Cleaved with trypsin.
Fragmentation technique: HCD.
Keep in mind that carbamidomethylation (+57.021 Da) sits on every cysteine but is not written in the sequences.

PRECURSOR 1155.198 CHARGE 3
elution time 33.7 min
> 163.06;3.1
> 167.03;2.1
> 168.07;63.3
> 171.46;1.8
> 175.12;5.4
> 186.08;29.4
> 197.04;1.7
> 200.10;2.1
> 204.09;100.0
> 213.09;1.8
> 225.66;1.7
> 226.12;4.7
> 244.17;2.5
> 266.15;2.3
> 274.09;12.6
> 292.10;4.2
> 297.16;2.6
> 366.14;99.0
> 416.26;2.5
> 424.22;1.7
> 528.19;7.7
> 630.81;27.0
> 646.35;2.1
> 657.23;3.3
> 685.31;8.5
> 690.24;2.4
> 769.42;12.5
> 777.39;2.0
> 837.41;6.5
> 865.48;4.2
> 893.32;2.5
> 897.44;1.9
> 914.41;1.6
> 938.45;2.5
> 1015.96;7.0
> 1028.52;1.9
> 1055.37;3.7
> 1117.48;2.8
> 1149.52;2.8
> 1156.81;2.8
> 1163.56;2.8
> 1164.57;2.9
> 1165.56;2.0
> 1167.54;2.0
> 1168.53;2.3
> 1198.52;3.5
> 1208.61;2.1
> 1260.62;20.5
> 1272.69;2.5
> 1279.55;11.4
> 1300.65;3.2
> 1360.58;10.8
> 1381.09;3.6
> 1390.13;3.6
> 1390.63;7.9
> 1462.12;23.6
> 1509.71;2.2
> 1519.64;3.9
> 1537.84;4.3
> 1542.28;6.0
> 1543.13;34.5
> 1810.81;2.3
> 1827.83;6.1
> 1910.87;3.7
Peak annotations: 175.12 [y1] | 200.10 [b2] | 297.16 [y5-18(2+)] | 630.81 [y11(2+)] | 685.31 [b6] | 837.41 [y7] | 938.45 [y8] | 1149.52 [precursor-17(3+)] | 1163.56 [y10] | 1164.57 [y10 isotope] | 1167.54 [b10] | 1168.53 [b10 isotope] | 1260.62 [y11] | 1390.13 [y26(2+)] | 1390.63 [y26(2+) isotope]
Ranking:
1) AQEEQVPQAWTAGTSSDSMAQPPQTPETSTFR, probability 90%
PTMs: none | Explained intensity: 16% | Bond coverage: 8 of 31 | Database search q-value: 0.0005 | Observed mass: 3462.572 Da